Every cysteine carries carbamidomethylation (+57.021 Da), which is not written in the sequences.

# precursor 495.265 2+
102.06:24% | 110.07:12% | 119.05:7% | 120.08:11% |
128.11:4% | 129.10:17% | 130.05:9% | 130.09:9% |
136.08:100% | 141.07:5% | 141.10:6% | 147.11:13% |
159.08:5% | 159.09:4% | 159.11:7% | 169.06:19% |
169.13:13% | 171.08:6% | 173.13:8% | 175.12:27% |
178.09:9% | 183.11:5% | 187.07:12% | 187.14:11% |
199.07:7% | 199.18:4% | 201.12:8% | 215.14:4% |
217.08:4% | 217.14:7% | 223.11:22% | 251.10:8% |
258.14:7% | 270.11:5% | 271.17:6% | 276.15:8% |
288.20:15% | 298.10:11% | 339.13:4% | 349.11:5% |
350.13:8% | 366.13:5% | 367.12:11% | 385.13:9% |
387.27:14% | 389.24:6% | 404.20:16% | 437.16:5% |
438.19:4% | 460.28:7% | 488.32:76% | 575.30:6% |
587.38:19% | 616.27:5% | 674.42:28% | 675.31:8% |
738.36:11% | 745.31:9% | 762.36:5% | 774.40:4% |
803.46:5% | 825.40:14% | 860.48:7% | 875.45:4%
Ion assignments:
y1+ +R	175.12
y2+ +L	288.20
y3+ +V	387.27
y4+ +T	488.32
y5+ +V	587.38
y6+ +S	674.42
y7+ +E	803.46
y8+ +G	860.48
b2+ +EG	187.07
y2-NH3+	271.17
b2-H2O+	169.06
b3-H2O+	298.10
b4-H2O+	385.13
a1+	102.06
a2+	159.08
Potential peptides: {"EGESVTVLR": 0.99}
Modifications: none; Calculated mass: 988.5189 Da; Intensity explained: 37%; Backbone bonds with an ion: 8 of 8; Taxon: Homo sapiens; Measured neutral mass: 988.515 Da; Residues whose order the peaks leave open: none

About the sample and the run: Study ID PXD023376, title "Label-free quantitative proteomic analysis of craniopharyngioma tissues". The origin of the sample is Homo sapiens. Experimental condition: material: tumor tissue; clinical group: adamantinomatous craniopharyngioma. enzyme=trypsin. Spectra from Q Exactive Plus, fragmentation method HCD.